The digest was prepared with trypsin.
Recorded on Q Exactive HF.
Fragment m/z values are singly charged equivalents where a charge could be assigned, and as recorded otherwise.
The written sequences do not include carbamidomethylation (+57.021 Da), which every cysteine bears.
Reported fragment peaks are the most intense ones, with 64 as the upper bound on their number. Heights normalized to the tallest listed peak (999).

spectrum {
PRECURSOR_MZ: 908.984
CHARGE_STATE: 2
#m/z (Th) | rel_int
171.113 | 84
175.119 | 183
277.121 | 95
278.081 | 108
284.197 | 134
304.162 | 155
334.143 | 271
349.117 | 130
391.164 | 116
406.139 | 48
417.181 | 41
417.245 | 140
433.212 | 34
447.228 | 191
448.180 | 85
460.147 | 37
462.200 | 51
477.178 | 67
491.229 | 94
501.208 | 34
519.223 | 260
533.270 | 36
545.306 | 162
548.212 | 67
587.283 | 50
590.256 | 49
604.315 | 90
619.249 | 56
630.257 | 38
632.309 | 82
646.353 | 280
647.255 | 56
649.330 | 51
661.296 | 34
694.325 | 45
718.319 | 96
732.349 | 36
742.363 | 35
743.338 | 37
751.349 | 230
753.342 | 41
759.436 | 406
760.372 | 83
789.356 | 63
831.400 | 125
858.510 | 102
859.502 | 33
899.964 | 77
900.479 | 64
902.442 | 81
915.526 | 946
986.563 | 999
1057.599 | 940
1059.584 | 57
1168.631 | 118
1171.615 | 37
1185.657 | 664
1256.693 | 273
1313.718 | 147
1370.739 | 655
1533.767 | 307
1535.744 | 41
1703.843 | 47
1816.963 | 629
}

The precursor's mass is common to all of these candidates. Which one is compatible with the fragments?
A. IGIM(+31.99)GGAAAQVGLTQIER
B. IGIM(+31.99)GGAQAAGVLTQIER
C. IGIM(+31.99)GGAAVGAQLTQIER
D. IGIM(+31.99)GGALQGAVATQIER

Option: B; peptide: IGIM(+31.99)GGAQAAGVLTQIER. Matches among the b and y ions: 19 for A, 23 for B, 17 for C and 16 for D.

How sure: high
Peak identities:
171.113: b2
175.119: y1
277.121: int IM(+31.99)
278.081: int M(+31.99)GG
284.197: b3
304.162: y2
334.143: int GIM(+31.99)
349.117: int M(+31.99)GGA
391.164: int GIM(+31.99)G
417.245: y3
447.228: b4
545.306: y4
604.315: a7
632.309: b7
646.353: y5
742.363: b8-H2O
743.338: b8-NH3
759.436: y6
760.372: b8
831.400: b9
858.510: y7
900.479: p-NH3 2+
902.442: b10
915.526: y8
986.563: y9
1057.599: y10
1168.631: y11-NH3
1171.615: b13
1185.657: y11
1256.693: y12
1313.718: y13
1370.739: y14
1533.767: y15
1816.963: p